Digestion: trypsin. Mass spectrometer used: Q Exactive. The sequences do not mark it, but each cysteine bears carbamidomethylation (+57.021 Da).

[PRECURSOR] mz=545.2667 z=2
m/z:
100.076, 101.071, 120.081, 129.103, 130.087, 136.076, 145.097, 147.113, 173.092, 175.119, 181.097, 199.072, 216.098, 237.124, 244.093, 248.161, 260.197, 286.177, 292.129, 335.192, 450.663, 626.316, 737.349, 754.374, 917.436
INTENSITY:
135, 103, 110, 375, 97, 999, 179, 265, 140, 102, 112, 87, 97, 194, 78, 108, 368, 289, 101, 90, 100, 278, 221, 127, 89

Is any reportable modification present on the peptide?
No, none.

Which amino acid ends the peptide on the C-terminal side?
Lysine (K).

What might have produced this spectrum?
ATYQGSFSTK
Conf.: near certain

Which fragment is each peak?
{"y1": 147.113, "y2": 248.161, "y3": 335.192, "y6": 626.316, "y7": 754.374, "y8": 917.436, "b2": 173.092, "y1-H2O": 129.103, "y1-NH3": 130.087, "y7-NH3": 737.349, "a2": 145.097, "internal YQ": 292.129, "imm. Q": 101.071, "imm. F": 120.081, "imm. Y": 136.076}

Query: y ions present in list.
y1, y2, y3, y6, y7 and y8.

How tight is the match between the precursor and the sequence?
Using the theoretical m/z of 545.2642, one obtains an error of +4.6 ppm.

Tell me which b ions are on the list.
b2.

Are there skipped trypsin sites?
No site was missed.